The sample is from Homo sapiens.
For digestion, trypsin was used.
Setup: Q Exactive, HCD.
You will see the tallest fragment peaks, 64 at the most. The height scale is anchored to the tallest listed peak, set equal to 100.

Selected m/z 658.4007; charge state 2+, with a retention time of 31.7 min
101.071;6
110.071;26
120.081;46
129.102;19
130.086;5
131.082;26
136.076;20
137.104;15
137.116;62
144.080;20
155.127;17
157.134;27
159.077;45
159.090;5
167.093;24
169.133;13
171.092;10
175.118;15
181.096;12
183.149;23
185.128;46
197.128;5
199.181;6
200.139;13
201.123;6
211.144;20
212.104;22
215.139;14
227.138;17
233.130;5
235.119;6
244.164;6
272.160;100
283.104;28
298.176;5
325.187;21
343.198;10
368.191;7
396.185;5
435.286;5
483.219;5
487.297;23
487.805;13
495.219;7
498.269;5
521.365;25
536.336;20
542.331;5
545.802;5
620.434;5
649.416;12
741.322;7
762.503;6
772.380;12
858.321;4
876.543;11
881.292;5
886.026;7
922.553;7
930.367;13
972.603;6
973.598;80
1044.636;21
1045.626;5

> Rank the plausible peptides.
SALAPNLLTSGK[Label:13C(6)15N(2)]K[Label:13C(6)15N(2)]
Certainty: almost certain, 99%
Not ruled out: none

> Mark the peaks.
131.082 is a2, 137.116 is y1-H2O, 155.127 is y1, 159.077 is b2, 244.164 is a3, 272.160 is b3, 325.187 is b4-H2O, 343.198 is b4, 435.286 is y4, 487.297 is y9^2+, 536.336 is y5, 649.416 is y6, 762.503 is y7, 876.543 is y8, 973.598 is y9, 1044.636 is y10

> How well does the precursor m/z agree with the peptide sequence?
Theoretical m/z = 658.3994, thus error = +2.0 ppm.

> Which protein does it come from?
DNA-directed RNA polymerase I subunit RPA34 (POLR1G, O15446), residues 163 to 175.

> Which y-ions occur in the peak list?
y1, y4, y5, y6, y7, y8, y9 and y10.

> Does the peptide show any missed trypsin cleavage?
No, none.